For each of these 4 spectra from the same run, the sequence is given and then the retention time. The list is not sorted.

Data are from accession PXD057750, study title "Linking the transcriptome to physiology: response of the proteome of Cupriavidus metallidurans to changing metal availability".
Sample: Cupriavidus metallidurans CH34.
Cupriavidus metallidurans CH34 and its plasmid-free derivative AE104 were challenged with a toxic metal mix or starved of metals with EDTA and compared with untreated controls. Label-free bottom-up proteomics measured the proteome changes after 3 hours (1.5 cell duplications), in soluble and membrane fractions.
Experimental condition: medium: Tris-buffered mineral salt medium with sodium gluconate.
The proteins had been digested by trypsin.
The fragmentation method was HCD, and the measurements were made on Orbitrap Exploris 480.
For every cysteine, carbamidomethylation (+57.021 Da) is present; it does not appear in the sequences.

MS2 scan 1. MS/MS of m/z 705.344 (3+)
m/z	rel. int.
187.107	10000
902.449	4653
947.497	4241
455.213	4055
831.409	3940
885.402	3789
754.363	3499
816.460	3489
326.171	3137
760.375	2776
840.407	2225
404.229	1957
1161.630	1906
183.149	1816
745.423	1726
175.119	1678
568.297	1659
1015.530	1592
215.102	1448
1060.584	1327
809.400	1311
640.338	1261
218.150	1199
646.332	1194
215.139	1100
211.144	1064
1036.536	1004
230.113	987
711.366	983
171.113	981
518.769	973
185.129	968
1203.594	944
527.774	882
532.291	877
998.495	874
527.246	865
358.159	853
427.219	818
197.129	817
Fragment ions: 187.107: a2+; 215.102: b2+; 218.150: y2+; 326.171: int PLD; 358.159: int LDE; 404.229: y3+; 455.213: int PLDE; 532.291: y4+; 568.297: int PLDEI; 646.332: y5+; 760.375: y6+; 831.409: y7+; 902.449: y8+; 998.495: y9-NH3+; 1015.530: y9+; 1203.594: y11+
Call: DVPLDEIEGMLAANNQWAK
Est. probability: 0.99
Close rivals: nothing close
Retention time: 148.9 min

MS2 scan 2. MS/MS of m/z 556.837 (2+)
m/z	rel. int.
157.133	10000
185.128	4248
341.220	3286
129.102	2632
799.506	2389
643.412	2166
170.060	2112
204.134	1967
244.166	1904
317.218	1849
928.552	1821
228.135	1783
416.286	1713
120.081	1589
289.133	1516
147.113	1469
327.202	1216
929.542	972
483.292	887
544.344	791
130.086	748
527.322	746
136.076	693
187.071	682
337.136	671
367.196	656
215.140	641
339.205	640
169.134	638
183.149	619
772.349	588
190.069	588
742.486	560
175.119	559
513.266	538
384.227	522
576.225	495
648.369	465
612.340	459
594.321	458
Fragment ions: 129.102: y1-H2O+; 130.086: y1-NH3+; 147.113: y1+; 157.133: a2+; 185.128: b2+; 187.071: int EG; 204.134: y2+; 228.135: int VQ; 317.218: y3+; 327.202: int VVQ; 341.220: int QVL; 384.227: int GVVQ; 416.286: y4+; 527.322: y5-NH3+; 544.344: y5+; 643.412: y6+; 742.486: y7+; 799.506: y8+; 928.552: y9+
Call: ALEGVVQVLGK
Est. probability: 0.99
Close rivals: nothing close
Retention time: 83.4 min

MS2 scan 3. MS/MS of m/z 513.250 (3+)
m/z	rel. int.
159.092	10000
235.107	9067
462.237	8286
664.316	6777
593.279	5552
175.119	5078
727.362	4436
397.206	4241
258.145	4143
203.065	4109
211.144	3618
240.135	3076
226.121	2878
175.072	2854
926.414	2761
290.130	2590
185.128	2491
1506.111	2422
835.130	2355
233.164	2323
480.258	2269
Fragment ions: 159.092: immonium W; 175.072: a2+; 185.128: int LA; 203.065: b2+; 211.144: int PL; 258.145: y2-H2O+; 462.237: y3+; 593.279: y4+; 664.316: y5+; 727.362: b7+; 926.414: y7+
Call: SDKPLADFAMWEK
Est. probability: 0.99
Close rivals: nothing close
Retention time: 92.0 min

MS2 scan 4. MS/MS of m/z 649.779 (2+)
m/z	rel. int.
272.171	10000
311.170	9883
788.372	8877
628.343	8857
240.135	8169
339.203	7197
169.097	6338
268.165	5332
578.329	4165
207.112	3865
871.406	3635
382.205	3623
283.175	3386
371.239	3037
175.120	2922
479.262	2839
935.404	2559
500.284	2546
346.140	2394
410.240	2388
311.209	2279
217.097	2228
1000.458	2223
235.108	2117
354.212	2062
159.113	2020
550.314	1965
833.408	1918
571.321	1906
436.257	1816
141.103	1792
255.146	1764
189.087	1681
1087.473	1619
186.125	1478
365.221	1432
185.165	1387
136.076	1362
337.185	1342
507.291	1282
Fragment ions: 175.120: y1+; 207.112: a2+; 217.097: b2-H2O+; 235.108: b2+; 255.146: y2-NH3+; 272.171: y2+; 346.140: b3-H2O+; 354.212: y3-NH3+; 371.239: y3+; 500.284: y4+; 571.321: y5+; 628.343: y6+; 788.372: y7+; 871.406: y8-CH4SO+; 935.404: y8+; 1000.458: y9-CH4SO+
Call: FSEM[Oxidation]CGAEVPR
Est. probability: 0.99
Close rivals: nothing close
Retention time: 35.6 min